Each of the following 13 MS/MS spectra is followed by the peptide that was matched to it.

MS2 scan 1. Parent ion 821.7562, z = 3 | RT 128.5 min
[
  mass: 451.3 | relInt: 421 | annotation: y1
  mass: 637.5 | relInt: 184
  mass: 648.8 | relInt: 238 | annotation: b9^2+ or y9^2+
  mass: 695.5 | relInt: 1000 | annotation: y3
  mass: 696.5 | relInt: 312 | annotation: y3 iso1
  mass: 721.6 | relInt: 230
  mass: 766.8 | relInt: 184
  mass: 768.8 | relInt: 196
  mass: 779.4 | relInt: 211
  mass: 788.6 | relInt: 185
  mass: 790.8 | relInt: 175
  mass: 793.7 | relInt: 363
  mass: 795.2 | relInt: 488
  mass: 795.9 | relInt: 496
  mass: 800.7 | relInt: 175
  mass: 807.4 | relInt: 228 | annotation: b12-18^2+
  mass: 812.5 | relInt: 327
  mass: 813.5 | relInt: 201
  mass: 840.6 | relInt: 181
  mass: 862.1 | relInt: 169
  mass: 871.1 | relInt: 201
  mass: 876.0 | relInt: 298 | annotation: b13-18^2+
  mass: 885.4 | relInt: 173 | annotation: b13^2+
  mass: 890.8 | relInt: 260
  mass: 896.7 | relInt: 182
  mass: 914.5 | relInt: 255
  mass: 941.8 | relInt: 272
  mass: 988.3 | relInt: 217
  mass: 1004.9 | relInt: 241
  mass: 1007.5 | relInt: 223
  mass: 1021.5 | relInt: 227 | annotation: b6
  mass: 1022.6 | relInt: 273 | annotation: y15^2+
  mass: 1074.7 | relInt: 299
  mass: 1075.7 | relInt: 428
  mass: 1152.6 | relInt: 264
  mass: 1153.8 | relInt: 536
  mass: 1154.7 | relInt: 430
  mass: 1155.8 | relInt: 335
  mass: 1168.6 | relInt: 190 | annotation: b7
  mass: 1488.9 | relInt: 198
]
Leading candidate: (+304.21)-DMDNQIFGAYATHPFK(+304.21) (0.90)
Theoretical neutral mass: 2462.2550 Da; Share of listed intensity explained: 29%; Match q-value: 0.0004; Stretches of unproven order: M2-I6, G8-H13, P14-F15

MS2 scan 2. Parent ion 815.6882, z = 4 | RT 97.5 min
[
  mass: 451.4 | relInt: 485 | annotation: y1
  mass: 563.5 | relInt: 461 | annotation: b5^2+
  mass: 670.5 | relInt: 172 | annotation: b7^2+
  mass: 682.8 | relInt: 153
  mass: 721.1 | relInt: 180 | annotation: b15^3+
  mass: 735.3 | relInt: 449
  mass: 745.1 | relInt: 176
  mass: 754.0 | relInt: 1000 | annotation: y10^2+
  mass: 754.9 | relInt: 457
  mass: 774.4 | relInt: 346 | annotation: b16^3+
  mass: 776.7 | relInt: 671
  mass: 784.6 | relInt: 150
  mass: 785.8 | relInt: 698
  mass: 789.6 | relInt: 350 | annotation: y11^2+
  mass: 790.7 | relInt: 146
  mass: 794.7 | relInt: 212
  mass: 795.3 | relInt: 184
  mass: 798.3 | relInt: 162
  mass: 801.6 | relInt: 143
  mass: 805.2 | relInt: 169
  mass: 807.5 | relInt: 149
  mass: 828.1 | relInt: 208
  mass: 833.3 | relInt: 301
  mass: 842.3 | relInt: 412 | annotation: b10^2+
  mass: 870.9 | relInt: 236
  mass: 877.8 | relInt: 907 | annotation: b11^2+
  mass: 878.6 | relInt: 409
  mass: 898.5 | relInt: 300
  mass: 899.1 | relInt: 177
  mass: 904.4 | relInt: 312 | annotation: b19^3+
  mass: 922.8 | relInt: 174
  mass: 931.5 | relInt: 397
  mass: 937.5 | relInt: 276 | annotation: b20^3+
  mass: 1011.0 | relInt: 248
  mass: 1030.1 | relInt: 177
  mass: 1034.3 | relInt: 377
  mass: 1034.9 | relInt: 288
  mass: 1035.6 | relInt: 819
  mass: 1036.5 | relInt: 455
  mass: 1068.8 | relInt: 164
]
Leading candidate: (+304.21)-K(+304.21)VSSDTLETIAPGHDC(+57.02)C(+57.02)ETVK(+304.21) (0.99)
Theoretical neutral mass: 3258.7046 Da; Share of listed intensity explained: 36%; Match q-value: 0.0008; Stretches of unproven order: K1-D5, T6-L7, E8-I10, P12-D15, C17-T19

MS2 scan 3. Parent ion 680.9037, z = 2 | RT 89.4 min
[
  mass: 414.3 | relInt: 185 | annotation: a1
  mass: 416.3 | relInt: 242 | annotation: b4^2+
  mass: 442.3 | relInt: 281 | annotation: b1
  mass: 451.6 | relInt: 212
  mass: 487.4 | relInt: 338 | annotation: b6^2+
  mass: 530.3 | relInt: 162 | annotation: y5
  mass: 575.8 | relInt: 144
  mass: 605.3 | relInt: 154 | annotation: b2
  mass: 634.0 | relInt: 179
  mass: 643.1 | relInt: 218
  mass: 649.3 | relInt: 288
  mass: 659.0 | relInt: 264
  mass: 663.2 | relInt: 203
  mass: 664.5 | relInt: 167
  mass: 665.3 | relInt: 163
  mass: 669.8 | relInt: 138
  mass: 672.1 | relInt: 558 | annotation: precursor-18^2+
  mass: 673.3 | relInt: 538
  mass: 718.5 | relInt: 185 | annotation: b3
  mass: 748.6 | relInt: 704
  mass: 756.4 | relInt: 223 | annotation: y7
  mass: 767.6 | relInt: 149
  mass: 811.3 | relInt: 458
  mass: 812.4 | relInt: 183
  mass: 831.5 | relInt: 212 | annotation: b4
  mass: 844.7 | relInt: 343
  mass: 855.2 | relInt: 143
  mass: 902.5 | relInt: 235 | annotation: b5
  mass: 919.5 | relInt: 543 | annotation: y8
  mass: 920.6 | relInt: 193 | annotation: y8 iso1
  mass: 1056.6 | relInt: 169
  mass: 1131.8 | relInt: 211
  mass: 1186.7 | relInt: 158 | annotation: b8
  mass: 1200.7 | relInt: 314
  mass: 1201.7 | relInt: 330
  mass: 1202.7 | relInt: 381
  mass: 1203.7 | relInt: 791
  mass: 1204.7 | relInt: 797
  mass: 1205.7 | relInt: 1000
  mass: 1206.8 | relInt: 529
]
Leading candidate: (+304.21)-HYLLAAVNR (0.99)
Theoretical neutral mass: 1359.7948 Da; Share of listed intensity explained: 29%; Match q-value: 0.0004; Stretches of unproven order: V7-N8

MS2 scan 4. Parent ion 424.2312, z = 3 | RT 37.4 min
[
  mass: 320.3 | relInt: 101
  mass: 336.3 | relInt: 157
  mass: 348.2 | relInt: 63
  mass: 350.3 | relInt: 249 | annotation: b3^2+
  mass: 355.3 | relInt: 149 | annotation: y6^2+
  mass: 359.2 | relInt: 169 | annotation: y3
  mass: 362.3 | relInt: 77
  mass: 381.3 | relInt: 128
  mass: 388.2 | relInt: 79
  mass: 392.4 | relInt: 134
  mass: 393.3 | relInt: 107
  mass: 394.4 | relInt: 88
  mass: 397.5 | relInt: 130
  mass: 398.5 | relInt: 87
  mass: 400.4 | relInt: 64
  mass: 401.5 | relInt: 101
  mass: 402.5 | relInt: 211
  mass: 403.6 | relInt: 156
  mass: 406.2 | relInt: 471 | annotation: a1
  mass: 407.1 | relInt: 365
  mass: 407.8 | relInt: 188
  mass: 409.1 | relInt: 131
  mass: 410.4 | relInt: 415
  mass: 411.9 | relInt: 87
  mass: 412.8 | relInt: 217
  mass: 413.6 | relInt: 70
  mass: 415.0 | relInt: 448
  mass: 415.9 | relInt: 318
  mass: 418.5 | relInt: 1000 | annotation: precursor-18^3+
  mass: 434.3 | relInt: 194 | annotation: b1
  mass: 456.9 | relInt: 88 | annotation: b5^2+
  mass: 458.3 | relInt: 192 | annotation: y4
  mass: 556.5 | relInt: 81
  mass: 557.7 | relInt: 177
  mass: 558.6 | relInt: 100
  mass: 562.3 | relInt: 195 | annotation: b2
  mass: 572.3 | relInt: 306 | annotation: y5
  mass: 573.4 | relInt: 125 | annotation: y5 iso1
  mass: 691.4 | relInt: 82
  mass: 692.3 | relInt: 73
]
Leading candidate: (+304.21)-EQHNVSPR (0.98)
Theoretical neutral mass: 1269.6750 Da; Share of listed intensity explained: 41%; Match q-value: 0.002; Stretches of unproven order: S6-R8

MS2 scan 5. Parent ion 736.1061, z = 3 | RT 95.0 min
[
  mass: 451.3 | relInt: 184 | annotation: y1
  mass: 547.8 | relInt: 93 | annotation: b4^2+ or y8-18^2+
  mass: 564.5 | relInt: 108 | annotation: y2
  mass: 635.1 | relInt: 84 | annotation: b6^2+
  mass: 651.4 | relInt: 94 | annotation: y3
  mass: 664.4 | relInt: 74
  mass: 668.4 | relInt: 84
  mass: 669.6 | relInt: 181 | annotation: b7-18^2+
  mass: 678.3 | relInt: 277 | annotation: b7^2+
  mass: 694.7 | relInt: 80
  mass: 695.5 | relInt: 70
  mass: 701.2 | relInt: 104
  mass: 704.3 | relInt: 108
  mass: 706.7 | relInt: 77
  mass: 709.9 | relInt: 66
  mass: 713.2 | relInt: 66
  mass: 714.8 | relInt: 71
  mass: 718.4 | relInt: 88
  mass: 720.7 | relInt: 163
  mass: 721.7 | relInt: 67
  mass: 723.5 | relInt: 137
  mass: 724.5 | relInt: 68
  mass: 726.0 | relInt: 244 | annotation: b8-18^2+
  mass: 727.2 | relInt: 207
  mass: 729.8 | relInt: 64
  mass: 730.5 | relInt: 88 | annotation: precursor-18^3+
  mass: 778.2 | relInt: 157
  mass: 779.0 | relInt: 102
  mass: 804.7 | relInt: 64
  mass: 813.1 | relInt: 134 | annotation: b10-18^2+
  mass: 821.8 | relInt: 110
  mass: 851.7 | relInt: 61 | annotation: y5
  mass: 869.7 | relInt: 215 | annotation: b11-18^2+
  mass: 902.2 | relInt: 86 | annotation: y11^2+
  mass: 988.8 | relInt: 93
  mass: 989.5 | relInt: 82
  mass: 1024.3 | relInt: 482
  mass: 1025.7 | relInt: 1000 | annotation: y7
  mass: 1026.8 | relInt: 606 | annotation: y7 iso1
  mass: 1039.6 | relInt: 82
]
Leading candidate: (+304.21)-VK(+304.21)EESSSISSLK(+304.21) (0.99)
Theoretical neutral mass: 2205.3038 Da; Share of listed intensity explained: 56%; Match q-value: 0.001; Stretches of unproven order: K2-S5, I8-S9

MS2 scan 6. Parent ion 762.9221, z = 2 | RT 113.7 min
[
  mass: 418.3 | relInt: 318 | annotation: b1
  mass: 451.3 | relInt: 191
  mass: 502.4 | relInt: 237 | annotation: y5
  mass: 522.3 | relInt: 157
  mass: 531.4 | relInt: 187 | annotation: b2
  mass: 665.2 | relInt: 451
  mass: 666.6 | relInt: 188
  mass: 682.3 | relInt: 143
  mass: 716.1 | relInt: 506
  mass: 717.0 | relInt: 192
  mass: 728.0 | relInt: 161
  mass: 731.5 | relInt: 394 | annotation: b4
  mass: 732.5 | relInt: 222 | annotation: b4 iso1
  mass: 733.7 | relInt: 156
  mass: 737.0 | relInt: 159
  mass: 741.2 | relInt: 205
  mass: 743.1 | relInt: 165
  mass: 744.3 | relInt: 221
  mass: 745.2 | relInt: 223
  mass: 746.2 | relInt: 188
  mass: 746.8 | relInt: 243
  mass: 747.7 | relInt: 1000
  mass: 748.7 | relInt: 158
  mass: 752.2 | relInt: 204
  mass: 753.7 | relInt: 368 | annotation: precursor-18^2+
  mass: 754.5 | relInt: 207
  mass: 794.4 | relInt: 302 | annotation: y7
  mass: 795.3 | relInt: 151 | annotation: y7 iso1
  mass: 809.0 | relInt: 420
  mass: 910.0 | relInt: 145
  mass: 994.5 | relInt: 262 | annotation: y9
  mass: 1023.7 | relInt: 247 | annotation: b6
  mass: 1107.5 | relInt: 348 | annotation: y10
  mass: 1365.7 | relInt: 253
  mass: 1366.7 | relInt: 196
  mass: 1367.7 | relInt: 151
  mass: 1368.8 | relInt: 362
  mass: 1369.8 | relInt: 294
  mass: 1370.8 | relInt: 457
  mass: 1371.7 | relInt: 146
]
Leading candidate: (+304.21)-LLAEYEAGQAR (0.90)
Theoretical neutral mass: 1523.8268 Da; Share of listed intensity explained: 29%; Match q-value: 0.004; Stretches of unproven order: A3-E4, Y5-E6, A7-R11

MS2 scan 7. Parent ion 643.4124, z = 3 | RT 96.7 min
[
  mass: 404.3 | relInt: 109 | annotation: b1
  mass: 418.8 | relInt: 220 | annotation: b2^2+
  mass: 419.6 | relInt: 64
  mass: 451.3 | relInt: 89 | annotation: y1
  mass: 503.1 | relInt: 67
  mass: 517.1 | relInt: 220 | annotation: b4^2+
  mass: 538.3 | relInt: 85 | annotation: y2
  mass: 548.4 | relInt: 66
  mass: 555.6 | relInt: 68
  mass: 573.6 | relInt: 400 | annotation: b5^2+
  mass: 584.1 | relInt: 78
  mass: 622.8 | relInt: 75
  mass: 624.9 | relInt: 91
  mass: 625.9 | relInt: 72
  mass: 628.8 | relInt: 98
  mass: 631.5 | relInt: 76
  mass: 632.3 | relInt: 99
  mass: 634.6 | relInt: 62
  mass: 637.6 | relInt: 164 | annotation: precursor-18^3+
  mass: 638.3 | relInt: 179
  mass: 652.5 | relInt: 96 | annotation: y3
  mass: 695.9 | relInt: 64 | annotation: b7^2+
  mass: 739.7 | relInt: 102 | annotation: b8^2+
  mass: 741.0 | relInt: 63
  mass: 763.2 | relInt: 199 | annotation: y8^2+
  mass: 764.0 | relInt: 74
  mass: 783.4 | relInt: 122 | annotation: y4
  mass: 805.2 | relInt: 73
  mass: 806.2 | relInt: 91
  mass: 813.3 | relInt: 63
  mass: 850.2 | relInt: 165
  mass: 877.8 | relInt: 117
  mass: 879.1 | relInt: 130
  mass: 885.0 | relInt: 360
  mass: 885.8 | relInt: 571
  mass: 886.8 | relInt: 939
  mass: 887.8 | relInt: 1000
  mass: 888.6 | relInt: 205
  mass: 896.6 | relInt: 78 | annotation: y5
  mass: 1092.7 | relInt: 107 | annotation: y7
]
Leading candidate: (+304.21)-VK(+304.21)PVLMNSK(+304.21) (0.99)
Theoretical neutral mass: 1927.2110 Da; Share of listed intensity explained: 29%; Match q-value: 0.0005; Stretches of unproven order: P3-V4

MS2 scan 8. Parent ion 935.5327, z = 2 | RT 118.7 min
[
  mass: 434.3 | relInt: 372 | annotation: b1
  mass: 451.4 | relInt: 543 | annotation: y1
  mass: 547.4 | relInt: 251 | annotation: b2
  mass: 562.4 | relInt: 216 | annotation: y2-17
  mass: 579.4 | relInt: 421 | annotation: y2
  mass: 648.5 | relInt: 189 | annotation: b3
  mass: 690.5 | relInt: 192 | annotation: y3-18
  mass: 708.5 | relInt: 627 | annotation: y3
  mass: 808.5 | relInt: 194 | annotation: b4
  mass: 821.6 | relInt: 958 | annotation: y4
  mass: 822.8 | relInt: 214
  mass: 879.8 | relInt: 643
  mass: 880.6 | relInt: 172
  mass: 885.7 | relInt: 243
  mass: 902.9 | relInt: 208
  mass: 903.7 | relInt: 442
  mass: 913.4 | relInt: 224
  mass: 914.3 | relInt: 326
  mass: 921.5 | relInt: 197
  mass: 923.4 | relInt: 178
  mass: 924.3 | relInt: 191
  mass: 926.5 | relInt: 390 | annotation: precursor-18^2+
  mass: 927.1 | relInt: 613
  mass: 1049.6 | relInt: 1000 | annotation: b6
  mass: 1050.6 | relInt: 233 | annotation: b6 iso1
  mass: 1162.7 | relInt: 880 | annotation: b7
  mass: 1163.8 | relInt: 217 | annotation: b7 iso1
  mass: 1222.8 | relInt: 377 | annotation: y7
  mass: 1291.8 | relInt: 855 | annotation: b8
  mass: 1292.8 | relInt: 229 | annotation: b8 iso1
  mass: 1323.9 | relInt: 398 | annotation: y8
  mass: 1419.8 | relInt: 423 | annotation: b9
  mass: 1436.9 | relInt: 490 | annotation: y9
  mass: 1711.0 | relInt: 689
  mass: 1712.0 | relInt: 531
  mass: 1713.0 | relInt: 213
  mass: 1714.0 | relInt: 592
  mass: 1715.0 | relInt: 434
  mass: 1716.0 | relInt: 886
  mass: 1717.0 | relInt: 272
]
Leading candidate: (+304.21)-ELTC(+57.02)QILEQK(+304.21) (0.99)
Theoretical neutral mass: 1869.0527 Da; Share of listed intensity explained: 57%; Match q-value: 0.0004; Stretches of unproven order: Q5-I6

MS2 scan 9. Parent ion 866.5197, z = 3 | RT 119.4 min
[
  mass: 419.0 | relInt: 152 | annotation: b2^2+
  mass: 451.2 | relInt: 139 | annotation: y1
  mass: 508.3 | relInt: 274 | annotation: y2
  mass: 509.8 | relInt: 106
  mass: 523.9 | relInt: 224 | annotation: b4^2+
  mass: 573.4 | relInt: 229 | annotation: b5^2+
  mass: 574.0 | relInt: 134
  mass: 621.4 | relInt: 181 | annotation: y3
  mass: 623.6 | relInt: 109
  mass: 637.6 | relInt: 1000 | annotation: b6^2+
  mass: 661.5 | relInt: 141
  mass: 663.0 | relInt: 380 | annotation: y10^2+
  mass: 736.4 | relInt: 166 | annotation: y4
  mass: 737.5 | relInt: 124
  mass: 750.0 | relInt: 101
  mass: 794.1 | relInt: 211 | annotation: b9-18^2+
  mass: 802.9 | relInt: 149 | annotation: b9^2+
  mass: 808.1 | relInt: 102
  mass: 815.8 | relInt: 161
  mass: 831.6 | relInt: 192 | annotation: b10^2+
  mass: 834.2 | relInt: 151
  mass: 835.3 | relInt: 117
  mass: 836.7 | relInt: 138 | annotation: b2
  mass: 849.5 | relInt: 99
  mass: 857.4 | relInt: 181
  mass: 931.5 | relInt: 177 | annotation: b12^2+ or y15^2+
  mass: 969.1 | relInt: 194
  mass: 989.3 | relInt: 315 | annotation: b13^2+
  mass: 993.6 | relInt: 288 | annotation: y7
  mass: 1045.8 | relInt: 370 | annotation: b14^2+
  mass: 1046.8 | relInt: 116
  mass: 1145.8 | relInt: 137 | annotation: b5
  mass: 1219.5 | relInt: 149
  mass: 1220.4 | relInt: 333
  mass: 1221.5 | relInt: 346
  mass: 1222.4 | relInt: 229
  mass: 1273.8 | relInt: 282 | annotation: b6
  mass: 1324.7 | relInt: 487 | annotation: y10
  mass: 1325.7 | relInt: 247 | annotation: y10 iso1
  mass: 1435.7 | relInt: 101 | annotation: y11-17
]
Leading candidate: (+304.21)-K(+304.21)VPIVQPSFGAEDLGK(+304.21) (0.99)
Theoretical neutral mass: 2596.5410 Da; Share of listed intensity explained: 67%; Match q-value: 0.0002; Stretches of unproven order: K1-V2, P3-I4, P7-F9, A11-E12

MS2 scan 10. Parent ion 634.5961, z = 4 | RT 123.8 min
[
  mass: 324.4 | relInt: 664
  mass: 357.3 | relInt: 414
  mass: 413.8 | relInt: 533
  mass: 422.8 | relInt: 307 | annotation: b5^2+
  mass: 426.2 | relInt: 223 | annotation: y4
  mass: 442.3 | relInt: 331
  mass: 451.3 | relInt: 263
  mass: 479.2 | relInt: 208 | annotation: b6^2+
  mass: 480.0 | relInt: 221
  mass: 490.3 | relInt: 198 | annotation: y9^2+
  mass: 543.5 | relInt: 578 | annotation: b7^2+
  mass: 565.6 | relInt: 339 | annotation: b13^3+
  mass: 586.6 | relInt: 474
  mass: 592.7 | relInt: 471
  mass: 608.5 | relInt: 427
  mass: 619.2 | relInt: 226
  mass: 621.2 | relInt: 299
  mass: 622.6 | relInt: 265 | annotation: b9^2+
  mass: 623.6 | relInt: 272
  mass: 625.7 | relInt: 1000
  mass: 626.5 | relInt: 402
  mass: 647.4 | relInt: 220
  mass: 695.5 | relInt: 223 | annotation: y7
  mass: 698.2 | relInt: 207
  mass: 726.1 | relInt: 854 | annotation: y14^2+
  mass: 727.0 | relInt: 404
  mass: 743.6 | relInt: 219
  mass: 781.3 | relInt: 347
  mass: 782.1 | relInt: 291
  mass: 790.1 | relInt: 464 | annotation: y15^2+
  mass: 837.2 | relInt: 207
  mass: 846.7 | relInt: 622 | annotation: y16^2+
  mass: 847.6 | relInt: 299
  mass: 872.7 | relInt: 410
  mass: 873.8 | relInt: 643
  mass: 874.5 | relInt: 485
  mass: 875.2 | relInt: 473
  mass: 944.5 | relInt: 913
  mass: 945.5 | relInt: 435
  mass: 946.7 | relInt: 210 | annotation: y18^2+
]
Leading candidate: (+304.21)-DHSSLLQGTLAEHFGVLPGPR (0.90)
Theoretical neutral mass: 2534.3566 Da; Share of listed intensity explained: 28%; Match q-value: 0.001; Stretches of unproven order: D1-S3, S4-L5, G8-T9, L10-E12, G15-L17, P18-R21

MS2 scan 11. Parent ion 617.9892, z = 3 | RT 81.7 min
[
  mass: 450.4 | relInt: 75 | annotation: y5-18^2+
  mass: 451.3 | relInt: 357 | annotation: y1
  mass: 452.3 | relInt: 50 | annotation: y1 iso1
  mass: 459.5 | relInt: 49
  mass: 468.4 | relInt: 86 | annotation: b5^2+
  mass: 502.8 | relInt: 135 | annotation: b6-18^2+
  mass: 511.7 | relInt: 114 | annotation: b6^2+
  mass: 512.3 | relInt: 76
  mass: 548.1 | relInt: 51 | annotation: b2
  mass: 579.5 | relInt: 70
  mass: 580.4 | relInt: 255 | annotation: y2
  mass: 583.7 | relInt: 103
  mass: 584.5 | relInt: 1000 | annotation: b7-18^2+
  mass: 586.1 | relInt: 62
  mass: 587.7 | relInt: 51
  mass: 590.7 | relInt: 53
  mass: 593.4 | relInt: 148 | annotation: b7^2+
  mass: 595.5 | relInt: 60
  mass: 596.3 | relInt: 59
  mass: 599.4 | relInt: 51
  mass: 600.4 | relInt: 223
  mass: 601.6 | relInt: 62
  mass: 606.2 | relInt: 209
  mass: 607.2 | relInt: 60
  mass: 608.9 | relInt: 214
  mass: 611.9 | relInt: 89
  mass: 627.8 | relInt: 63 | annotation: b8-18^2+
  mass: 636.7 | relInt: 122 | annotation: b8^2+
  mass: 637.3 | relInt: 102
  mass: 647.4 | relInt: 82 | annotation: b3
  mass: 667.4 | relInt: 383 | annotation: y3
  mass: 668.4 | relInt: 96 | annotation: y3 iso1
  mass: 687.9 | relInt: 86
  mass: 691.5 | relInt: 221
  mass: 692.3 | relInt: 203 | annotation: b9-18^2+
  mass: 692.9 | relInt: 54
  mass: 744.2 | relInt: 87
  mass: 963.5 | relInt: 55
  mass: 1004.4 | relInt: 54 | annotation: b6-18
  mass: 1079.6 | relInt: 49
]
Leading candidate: (+304.21)-QDVC(+57.02)QSYSEK(+304.21) (0.99)
Theoretical neutral mass: 1850.9330 Da; Share of listed intensity explained: 60%; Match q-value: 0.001; Stretches of unproven order: Q1-D2, C4-Q5

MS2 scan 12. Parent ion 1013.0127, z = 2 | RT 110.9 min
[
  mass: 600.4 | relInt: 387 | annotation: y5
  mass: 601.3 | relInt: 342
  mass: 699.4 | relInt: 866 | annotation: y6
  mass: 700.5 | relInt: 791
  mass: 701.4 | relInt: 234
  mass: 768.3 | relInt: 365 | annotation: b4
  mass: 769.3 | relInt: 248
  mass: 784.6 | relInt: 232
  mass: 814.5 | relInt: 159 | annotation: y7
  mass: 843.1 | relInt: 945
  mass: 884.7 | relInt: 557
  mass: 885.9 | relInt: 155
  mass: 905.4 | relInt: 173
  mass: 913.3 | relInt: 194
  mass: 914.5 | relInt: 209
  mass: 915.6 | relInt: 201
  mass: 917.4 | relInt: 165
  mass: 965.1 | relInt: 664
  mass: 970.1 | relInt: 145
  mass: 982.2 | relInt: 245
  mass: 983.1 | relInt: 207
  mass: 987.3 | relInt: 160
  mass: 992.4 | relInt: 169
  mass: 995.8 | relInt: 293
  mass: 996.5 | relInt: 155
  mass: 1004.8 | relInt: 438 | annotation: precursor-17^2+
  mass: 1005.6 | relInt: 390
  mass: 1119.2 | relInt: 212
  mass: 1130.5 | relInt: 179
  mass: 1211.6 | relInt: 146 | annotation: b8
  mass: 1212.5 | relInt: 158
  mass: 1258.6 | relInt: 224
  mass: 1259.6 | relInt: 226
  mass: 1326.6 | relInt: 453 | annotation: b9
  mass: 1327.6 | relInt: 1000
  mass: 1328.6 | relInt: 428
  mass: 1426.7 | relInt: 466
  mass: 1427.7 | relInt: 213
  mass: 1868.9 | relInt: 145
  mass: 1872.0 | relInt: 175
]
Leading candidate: (+304.21)-FNSDTNEVDVPLNTR (0.90)
Theoretical neutral mass: 2024.0135 Da; Share of listed intensity explained: 21%; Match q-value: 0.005; Stretches of unproven order: F1-D4, T5-V8, P11-R15

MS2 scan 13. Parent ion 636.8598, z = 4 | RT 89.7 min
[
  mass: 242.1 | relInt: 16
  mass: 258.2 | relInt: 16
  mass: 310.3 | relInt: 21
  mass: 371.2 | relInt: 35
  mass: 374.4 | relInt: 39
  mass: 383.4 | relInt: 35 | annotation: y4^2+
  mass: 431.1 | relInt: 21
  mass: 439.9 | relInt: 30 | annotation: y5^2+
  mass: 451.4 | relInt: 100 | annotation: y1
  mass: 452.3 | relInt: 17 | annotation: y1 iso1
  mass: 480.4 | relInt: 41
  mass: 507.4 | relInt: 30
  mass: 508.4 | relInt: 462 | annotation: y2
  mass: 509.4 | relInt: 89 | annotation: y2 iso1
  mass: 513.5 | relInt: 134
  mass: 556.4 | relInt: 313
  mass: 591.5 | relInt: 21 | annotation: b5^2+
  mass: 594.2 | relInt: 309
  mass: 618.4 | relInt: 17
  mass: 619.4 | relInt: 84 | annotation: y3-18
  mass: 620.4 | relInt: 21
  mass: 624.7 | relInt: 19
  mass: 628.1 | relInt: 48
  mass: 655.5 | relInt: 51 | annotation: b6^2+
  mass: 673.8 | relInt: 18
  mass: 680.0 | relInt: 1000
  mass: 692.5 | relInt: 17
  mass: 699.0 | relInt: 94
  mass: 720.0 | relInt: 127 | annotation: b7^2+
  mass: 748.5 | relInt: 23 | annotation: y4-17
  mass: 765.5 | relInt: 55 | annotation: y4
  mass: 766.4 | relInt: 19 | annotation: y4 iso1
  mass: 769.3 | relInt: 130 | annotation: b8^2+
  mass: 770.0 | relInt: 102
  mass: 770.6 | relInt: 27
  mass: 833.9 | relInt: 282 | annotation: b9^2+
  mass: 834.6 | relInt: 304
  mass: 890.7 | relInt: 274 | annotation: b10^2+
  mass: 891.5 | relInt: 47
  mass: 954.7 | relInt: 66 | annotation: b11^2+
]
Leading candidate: (+304.21)-EK(+304.21)EDAQEVELQEGK(+304.21) (0.99)
Theoretical neutral mass: 2543.3900 Da; Share of listed intensity explained: 41%; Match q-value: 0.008; Stretches of unproven order: E1-A5

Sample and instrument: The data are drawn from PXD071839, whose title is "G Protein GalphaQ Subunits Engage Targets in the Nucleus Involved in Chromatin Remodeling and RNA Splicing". Taxon: Homo sapiens. Proximity labeling screen to identify signaling partners of the G protein alpha subunit Galphaq in HEK293A cells using TurboID fused to wild-type or constitutively active (Q209L) Galphaq, with a plasma membrane-targeted TurboID-CaaX as a non-specific control, each in triplicate. Biotinylated proteins were captured by streptavidin and quantified by TMT10plex multiplexed LC-MS/MS. Sample conditions: strain: HEK293A; material: cells; extract: streptavidin pulldown of biotinylated proteins; multiplexed conditions: Galphaq(Q209L)-TurboID, Galphaq(wild type)-TurboID, TurboID-CaaX control. Digestion enzyme: trypsin. Acquired on Orbitrap Fusion with CID. Fragment masses are of low resolution, good to about 0.5 m/z.